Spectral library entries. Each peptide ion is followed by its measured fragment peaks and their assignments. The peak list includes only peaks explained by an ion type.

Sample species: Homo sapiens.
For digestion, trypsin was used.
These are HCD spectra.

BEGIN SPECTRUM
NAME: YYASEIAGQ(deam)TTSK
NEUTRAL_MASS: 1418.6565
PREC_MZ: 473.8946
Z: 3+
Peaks
- 129.103 (32.0) "y_1-18"
- 136.077 (38.4) "immonium Y"
- 147.114 (9.0) "y_1"
- 159.078 (6.8) "internal AS"
- 187.073 (5.9) "internal GQ(deam)"
- 217.083 (5.7) "internal SE"
- 234.147 (16.4) "y_2"
- 270.111 (9.5) "internal ASE-18"
- 288.120 (10.2) "internal ASE"
- 299.142 (23.2) "a_2"
- 327.136 (24.9) "b_2"
- 335.195 (12.5) "y_3"
- 398.173 (14.8) "b_3"
- 436.243 (27.3) "y_4"
- 451.185 (7.6) "internal YASE"
- 467.195 (9.0) "b_4-18"
- 565.287 (12.8) "y_5"
- 596.237 (15.9) "b_5-18"
- 604.298 (11.1) "y_6-18"
- 614.250 (17.6) "b_5"
- 622.309 (100.0) "y_6"
- 693.346 (64.1) "y_7"
- 727.333 (6.2) "b_6"
END SPECTRUM
Reliability: secure, 99%